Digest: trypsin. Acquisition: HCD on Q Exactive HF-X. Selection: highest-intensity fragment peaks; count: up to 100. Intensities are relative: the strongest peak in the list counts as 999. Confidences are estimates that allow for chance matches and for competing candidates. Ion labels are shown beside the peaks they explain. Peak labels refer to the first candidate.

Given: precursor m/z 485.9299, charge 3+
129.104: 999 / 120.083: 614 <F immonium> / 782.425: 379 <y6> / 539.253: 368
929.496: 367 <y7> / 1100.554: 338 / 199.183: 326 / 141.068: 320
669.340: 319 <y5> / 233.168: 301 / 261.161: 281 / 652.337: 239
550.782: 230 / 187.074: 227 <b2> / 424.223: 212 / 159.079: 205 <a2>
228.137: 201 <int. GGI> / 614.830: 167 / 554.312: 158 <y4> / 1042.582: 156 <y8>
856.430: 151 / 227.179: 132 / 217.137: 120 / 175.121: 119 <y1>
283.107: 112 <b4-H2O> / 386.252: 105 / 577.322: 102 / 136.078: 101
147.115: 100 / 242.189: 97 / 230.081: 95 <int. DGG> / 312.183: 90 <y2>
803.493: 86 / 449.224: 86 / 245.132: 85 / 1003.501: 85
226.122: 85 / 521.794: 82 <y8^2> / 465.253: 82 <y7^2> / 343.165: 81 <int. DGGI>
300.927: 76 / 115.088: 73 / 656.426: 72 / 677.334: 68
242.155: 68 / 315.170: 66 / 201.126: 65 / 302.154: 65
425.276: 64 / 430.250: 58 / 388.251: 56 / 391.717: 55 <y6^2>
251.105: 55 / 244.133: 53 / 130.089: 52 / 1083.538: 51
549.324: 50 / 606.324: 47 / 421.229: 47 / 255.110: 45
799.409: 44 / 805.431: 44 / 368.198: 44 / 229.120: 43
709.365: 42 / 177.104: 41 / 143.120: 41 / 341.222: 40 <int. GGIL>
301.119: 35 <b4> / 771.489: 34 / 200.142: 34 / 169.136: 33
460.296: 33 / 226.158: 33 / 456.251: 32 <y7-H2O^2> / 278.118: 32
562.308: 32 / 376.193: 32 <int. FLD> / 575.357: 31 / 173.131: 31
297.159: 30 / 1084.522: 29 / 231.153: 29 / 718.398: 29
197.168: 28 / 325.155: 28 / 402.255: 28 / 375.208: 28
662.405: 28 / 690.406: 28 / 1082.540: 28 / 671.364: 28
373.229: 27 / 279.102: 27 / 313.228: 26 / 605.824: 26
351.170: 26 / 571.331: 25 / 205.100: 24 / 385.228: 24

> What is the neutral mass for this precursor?
Evaluating 3 × (m/z − 1.00728) gives 1454.768 Da.

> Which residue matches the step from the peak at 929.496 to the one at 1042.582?
They sit 113.086 apart, and that matches leucine or isoleucine (L/I) (residue mass 113.084).

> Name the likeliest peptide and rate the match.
{"ADGGILFLDEIHR": "very high, 99%"}

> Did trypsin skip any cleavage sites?
Count: 0.

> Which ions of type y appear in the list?
y1, y2, y4, y5, y6, y7 and y8.

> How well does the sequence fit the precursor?
The calculated value is m/z 485.9245, and the resulting error is +11.0 ppm.

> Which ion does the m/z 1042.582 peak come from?
That peak, m/z 1042.582, is y8: the last 8 residues (LFLDEIHR), charge 1+.